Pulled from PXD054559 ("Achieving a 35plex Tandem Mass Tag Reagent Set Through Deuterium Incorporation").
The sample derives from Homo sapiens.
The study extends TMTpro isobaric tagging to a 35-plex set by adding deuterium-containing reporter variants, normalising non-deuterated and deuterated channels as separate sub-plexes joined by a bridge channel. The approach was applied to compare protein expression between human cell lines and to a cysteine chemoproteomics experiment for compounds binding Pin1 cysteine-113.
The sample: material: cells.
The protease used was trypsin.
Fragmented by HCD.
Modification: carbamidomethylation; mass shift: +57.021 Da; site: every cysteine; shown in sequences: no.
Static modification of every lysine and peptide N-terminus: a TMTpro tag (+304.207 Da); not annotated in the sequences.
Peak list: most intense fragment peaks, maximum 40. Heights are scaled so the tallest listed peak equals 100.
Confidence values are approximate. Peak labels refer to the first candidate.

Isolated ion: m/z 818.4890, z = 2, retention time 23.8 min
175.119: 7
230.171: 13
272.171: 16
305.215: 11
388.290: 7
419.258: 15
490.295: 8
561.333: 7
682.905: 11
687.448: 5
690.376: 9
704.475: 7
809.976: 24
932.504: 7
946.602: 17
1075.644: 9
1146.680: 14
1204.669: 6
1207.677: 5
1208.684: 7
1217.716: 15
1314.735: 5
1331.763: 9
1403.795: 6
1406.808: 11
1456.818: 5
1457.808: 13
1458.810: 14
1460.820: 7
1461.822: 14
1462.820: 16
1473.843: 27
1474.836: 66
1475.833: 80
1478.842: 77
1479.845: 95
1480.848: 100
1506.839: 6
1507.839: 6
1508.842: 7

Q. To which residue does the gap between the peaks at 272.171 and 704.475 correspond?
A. They sit 432.304 apart, and that matches lysine (K) with a TMTpro tag (residue mass 432.302).

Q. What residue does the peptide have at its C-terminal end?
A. Residue: arginine (R).

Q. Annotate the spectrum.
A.
809.976: precursor-NH3(2+)
946.602: y(5)
272.171: y(2)
419.258: b(1)
1217.716: y(8)
1146.680: y(7)
682.905: b(7)(2+)
305.215: tag ion
690.376: b(4)
1075.644: y(6)
490.295: b(2)
932.504: b(6)
704.475: y(3)
561.333: b(3)
175.119: y(1)
687.448: y(3)-NH3

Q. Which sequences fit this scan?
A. NAAEELKPR (99%)